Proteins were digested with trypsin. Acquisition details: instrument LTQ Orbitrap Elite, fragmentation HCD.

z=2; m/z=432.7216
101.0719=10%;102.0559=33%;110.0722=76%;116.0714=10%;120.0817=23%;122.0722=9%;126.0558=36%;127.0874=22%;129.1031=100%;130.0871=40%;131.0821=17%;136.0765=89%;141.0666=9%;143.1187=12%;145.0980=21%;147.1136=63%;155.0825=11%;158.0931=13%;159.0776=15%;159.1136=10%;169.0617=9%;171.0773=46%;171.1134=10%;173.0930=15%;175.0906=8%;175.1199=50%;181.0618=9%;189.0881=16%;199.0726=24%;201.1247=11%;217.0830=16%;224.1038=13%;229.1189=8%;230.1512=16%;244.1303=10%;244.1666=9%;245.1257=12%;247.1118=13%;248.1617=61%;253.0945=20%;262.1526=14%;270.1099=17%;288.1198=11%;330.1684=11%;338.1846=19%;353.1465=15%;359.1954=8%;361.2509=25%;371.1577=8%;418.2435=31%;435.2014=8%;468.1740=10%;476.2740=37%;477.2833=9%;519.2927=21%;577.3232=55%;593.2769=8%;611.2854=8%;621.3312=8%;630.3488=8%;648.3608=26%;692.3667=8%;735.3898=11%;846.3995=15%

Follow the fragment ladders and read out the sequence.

For the precursor at m/z 432.7216 in charge state 2+, the neutral mass is 863.429 Da.

y series (read from the C-terminus; start 19.018, water plus a proton):
y1 147.1136: +128.0958 = K
y2 248.1617: +101.0481 = T
y3 361.2509: +113.0892 = L/I
y4 476.2740: +115.0231 = D
y5 577.3232: +101.0492 = T
y6 648.3608: +71.0376 = A
y7 735.3898: +87.0290 = S
Intact peptide (MH+) less the final y ion: 129.05 = E

b series (read from the N-terminus; start 1.007, a proton):
b2 217.0830: +216.0757 = possibly D + T, or E + S (order not shown)
b3 288.1198: +71.0368 = A

Spectrum assigned to ESATDLTK (calc. 863.424 Da). The mass differences alone cannot distinguish L from I.

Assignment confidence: 99%
Ion assignments: y1 +K 147.1136, y2 +T 248.1617, y3 +L 361.2509, y4 +D 476.2740, y5 +T 577.3232, y6 +A 648.3608, y7 +S 735.3898, b2 +ES 217.0830, b3 +A 288.1198, y1-H2O 129.1031, y1-NH3 130.0871, y2-H2O 230.1512, y6-H2O 630.3488, y7-H2O++ 359.1954, b2-H2O 199.0726, b3-H2O 270.1099, b4-H2O 371.1577, a1 102.0559, a2 189.0881, TDL internal 330.1684